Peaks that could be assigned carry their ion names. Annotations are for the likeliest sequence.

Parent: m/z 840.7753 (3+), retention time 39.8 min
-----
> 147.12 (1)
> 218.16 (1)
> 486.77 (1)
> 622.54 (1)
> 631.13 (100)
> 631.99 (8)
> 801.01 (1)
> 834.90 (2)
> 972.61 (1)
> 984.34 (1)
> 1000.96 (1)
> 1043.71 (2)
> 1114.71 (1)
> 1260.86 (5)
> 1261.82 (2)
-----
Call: no confident match

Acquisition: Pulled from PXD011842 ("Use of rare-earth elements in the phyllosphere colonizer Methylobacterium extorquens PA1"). Biological source: Methylorubrum extorquens PA1. Sample details: strain: PA1; material: bacterial cells. Digest: trypsin. Data were collected with HCD fragmentation on Orbitrap Fusion. Fragment masses are of low resolution, good to about 0.5 m/z.